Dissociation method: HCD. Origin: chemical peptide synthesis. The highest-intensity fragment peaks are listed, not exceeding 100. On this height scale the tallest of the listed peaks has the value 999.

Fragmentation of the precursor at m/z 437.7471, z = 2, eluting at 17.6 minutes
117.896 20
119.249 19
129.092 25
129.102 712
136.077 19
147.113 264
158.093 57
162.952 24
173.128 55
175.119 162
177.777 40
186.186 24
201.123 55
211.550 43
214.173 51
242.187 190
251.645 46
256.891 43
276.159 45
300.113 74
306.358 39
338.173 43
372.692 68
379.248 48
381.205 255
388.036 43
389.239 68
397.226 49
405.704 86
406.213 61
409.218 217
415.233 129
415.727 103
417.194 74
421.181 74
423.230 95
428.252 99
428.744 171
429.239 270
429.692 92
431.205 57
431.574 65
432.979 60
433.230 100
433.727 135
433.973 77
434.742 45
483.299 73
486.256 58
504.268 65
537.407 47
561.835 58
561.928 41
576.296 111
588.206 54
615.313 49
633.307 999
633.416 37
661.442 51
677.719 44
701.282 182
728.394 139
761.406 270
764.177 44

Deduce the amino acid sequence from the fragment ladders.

Neutral precursor mass: 873.480 Da, from m/z 437.7471 at charge 2+.

y series from the C-terminal end, starting value H2O + H+ (19.018):
y1 147.113: +128.095 = K
y2 276.159: +129.046 = E
y3 389.239: +113.080 = L/I
y4 504.268: +115.029 = D
y5 633.307: +129.039 = E
y6 761.406: +128.099 = K
Last y ion to MH+: 113.08 = L/I

b ions in order from the N-terminus, measured from a proton (1.007):
b2 242.187: +241.180 = a gap that fits K + L/I (order open)
b4 486.256: +244.069 = a gap that fits D + E, or M(+15.99) + P (order open)
b6 728.394: +242.138 = a gap that fits E + L/I, or K + N (order open)
From the last b ion up to MH+ less water: 128.08 = K

This spectrum was matched to LKEDLEK, which has a computed mass of 873.481 Da. The steps do not tell L from I, so the letters chosen there are not shown by the ladders.

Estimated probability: 0.99
Fragment ions: 129.102 = y1-H2O | 147.113 = y1 | 242.187 = b2 | 276.159 = y2 | 372.692 = y6-NH3 2+ | 381.205 = y6 2+ | 389.239 = y3 | 428.744 = p-H2O 2+ | 429.239 = p-NH3 2+ | 486.256 = b4 | 504.268 = y4 | 633.307 = y5 | 728.394 = b6 | 761.406 = y6